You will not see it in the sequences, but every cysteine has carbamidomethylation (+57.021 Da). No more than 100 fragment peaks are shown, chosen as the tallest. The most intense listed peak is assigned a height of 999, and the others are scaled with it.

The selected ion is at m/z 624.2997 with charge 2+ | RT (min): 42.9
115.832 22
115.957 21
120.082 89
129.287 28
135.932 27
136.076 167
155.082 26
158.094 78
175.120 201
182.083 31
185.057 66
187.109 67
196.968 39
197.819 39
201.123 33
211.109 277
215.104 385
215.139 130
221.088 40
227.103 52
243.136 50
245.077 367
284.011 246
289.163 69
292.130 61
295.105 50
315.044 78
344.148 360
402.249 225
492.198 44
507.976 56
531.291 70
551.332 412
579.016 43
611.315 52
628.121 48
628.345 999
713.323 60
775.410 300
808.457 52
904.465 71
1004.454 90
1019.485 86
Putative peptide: [Acetyl]-SVDEFPEINR (99%)
Modifications: acetylation on the N-terminus | Chemical formula: C54H82N14O20 | Calculated mass: 1246.5830 Da | Intensity explained: 69% | Stretches of unproven order: S1-V2
Marked peaks: 120.082 = Imm-F | 158.094 = y1-17 | 175.120 = y1 | 187.109 = internal-VD-28 | 201.123 = a2 | 211.109 = b2-18 | 215.104 = internal-VD | 215.139 = internal-EI-28 | 227.103 = internal-PE | 243.136 = internal-EI | 245.077 = internal-DE | 289.163 = y2 | 344.148 = b3 | 402.249 = y3 | 531.291 = y4 | 611.315 = y5-17 | 628.345 = y5 | 775.410 = y6 | 904.465 = y7 | 1019.485 = y8

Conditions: The sample comes from Homo sapiens. Digested with trypsin. The spectra were recorded with HCD fragmentation.